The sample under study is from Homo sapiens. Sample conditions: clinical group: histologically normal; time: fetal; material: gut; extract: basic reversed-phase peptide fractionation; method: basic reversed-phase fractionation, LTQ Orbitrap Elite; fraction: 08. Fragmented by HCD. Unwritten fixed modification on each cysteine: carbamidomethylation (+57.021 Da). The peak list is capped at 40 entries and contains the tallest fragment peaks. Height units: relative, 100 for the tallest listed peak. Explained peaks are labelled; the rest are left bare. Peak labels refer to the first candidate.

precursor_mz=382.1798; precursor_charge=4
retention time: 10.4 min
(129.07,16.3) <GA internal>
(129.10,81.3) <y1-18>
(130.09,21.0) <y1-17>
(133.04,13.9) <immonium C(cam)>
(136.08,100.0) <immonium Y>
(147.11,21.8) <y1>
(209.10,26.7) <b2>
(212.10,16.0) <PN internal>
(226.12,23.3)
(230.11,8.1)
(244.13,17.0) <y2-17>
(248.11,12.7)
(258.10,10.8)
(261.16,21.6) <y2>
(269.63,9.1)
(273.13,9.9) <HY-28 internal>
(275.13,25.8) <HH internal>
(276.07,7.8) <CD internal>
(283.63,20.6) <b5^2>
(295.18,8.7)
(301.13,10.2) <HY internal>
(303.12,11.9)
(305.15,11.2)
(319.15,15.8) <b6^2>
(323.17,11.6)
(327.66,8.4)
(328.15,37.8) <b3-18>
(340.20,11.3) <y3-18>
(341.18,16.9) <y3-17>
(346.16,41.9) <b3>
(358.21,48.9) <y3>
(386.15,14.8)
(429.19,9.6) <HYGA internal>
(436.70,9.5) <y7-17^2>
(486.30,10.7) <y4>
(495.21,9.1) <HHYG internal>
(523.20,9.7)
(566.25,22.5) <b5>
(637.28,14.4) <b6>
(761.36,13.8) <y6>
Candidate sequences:
#1 AHHYGAQCDKPNK (prob. 99%)
Elemental formula: C64H96N22O20S
Mass error: +0.6 ppm
Explained intensity: 83%
Bonds covered: 9 of 12
From protein: NADH dehydrogenase [ubiquinone] 1 alpha subcomplex subunit 8 (NDUFA8, P51970)
Residues: 29-41
Order taken from the database: A1-H2, Y4-G5, C8-D9